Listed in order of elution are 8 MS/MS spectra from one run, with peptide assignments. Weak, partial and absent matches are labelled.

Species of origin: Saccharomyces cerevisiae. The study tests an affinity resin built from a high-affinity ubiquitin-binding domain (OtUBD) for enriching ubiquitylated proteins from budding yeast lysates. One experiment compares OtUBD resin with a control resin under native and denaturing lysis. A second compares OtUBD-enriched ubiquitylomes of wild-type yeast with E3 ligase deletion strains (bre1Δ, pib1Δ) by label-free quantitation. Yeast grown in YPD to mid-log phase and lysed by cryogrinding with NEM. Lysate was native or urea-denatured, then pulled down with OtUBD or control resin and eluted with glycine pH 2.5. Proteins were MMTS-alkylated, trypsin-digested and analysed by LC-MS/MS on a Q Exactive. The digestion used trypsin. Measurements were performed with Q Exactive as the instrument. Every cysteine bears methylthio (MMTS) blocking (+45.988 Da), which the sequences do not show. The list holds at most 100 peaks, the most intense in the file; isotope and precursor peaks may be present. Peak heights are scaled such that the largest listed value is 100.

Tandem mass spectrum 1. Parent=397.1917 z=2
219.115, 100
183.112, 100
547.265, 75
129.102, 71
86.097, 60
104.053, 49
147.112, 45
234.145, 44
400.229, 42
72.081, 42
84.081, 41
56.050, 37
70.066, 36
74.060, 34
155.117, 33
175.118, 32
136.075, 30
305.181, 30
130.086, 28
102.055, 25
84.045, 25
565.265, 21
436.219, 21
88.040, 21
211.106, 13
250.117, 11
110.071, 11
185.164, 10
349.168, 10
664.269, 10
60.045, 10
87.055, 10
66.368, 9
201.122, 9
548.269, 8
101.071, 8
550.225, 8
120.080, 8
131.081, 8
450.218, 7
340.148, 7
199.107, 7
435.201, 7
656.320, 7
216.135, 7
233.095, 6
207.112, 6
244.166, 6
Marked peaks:
m/z 147.112: y1+
m/z 234.145: y2+
m/z 305.181: y3+
m/z 436.219: y4+
m/z 565.265: y5+
m/z 129.102: y1-H2O+
m/z 130.086: y1-NH3+
m/z 216.135: y2-H2O+
m/z 211.106: b2-H2O+
m/z 340.148: b3-H2O+
m/z 102.055: a1+
m/z 201.122: a2+
m/z 60.045: immonium S
m/z 72.081: immonium V
m/z 84.045: immonium E-H2O
m/z 84.081: immonium K-NH3
m/z 104.053: immonium M
Potential peptides: {"EVEMASK": 0.95}
Modifications: none

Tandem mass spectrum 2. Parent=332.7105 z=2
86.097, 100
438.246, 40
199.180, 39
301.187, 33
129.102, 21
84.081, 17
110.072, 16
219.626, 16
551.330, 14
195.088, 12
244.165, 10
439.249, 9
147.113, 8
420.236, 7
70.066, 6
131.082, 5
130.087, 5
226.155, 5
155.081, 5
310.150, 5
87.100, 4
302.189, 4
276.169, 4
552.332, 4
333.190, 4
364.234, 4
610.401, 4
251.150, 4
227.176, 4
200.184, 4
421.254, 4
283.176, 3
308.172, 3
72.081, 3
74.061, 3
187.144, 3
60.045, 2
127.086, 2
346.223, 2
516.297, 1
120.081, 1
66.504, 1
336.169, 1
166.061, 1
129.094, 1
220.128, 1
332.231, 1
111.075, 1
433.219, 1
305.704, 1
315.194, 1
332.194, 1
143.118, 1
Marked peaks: no assignments
Potential peptides: none found

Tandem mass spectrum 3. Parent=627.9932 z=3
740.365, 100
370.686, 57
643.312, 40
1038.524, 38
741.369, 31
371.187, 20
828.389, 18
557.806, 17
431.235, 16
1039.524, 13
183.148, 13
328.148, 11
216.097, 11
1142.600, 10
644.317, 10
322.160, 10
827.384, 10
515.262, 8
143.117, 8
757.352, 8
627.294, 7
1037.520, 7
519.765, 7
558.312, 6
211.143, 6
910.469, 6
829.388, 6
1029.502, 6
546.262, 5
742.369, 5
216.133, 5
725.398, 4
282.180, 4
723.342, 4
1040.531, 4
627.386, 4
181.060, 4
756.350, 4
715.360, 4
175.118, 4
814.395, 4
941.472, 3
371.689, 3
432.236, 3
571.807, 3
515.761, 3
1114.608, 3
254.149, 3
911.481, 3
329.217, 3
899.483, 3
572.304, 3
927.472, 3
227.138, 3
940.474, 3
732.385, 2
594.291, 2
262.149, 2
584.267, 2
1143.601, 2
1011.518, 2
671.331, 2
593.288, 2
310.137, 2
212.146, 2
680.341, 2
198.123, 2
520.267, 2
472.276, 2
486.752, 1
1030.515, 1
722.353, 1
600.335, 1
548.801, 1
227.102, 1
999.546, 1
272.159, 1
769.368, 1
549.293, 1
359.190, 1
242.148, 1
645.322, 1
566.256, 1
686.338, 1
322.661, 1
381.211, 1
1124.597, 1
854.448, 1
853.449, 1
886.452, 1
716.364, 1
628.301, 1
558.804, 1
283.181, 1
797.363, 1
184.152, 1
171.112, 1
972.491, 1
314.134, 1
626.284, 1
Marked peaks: no assignments
Potential peptides: unassigned

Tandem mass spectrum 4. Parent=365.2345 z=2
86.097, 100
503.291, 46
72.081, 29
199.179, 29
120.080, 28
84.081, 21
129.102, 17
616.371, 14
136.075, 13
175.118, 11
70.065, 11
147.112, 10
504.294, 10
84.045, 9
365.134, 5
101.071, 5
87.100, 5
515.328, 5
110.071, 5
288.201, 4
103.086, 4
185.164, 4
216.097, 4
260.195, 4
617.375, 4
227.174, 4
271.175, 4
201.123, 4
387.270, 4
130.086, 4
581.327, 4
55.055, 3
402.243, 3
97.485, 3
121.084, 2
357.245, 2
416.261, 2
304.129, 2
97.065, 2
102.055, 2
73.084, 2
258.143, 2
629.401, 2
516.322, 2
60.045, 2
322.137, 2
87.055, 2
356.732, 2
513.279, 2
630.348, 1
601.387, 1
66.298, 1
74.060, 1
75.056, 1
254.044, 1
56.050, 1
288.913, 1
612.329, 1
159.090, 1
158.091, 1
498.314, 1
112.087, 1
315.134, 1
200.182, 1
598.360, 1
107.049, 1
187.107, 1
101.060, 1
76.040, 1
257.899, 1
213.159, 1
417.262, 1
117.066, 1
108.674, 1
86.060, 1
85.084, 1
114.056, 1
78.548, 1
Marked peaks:
m/z 175.118: y1+
m/z 416.261: y4+
m/z 503.291: y5+
m/z 616.371: y6+
m/z 227.174: b2+
m/z 158.091: y1-NH3+
m/z 598.360: y6-H2O+
m/z 199.179: a2+
m/z 201.123: internal IS
m/z 60.045: immonium S
m/z 86.097: immonium L/I
m/z 112.087: immonium R-NH3
m/z 87.100: immonium L/I 13C
m/z 200.182: a2+ 13C
m/z 417.262: y4+ 13C
m/z 504.294: y5+ 13C
m/z 617.375: y6+ 13C
Potential peptides: {"IISAIGR": 0.35}

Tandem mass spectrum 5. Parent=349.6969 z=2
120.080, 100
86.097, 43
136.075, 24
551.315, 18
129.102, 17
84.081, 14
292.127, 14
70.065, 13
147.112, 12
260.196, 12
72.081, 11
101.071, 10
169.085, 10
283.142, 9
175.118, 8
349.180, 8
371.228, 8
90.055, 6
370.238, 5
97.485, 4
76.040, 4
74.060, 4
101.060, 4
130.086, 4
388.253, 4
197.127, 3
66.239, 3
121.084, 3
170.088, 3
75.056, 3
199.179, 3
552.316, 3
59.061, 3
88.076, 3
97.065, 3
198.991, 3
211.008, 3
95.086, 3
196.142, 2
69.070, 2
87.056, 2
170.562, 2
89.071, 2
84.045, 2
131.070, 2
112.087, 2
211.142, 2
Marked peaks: no assignments
Potential peptides: not identified

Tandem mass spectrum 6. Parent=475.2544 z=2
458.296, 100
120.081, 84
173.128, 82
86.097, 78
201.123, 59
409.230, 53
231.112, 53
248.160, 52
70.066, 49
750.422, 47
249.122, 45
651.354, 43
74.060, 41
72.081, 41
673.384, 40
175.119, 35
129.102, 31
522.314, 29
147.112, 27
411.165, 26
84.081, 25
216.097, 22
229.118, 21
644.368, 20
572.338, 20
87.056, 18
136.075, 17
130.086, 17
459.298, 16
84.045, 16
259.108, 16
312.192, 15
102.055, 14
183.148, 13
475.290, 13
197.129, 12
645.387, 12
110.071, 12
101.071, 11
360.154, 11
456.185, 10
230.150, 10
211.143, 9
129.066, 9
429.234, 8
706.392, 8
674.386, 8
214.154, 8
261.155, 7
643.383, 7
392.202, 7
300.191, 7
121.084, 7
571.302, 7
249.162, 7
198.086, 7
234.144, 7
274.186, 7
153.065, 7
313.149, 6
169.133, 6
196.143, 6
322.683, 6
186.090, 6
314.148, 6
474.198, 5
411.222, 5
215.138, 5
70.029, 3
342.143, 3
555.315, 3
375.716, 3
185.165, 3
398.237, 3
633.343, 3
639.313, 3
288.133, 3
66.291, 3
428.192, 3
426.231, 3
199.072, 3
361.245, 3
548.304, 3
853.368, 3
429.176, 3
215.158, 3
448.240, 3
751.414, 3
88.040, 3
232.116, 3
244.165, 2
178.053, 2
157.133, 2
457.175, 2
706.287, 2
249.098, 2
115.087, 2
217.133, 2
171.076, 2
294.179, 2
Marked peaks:
m/z 147.112: y1+
m/z 248.160: y2+
m/z 361.245: y3+
m/z 458.296: y4+
m/z 572.338: y5+
m/z 673.384: y6+
m/z 129.102: y1-H2O+
m/z 130.086: y1-NH3+
m/z 230.150: y2-H2O+
m/z 555.315: y5-NH3+
m/z 259.108: b2-H2O+
m/z 360.154: b3-H2O+
m/z 102.055: a1+
m/z 249.122: a2+
m/z 294.179: internal PIT-H2O
m/z 312.192: internal PIT
m/z 313.149: internal TNP
m/z 426.231: internal TNPI
m/z 70.066: immonium P
m/z 74.060: immonium T
m/z 84.045: immonium E-H2O
m/z 84.081: immonium K-NH3
m/z 86.097: immonium L/I
m/z 87.056: immonium N
m/z 120.081: immonium F
m/z 121.084: immonium F 13C
m/z 249.162: y2+ 13C
m/z 459.298: y4+ 13C
m/z 674.386: y6+ 13C
Potential peptides: {"EFTNPITK": 0.95}
Modifications: none

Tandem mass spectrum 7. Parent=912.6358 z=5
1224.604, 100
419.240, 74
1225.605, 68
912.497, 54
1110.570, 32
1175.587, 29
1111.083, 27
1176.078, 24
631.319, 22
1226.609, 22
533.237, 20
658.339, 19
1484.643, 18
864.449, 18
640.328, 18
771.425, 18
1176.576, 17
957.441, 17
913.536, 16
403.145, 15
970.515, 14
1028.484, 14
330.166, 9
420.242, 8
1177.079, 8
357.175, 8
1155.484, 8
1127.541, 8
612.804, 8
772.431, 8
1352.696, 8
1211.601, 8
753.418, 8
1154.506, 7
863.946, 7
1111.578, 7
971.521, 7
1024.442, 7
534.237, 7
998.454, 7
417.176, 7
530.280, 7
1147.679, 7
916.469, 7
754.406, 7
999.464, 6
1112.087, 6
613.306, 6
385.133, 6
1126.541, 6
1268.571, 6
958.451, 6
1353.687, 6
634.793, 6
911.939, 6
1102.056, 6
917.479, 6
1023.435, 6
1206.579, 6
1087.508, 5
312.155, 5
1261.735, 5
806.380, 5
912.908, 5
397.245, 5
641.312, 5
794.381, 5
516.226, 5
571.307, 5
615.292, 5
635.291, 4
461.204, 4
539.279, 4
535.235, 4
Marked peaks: no assignments
Potential peptides: none found

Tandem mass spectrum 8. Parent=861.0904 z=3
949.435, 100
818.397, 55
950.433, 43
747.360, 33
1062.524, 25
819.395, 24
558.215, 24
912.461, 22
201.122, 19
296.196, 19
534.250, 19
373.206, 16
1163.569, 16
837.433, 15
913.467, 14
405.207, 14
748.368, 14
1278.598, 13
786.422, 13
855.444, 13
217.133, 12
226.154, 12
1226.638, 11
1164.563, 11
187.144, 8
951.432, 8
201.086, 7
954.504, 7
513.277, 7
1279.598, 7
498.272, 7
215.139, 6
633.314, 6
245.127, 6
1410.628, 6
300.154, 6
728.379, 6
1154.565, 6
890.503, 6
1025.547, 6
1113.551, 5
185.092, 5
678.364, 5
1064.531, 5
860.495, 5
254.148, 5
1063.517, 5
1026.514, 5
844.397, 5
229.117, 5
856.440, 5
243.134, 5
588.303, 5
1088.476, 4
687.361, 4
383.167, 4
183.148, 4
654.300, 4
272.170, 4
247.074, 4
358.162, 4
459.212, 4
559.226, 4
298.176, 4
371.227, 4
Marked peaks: no assignments
Potential peptides: not identified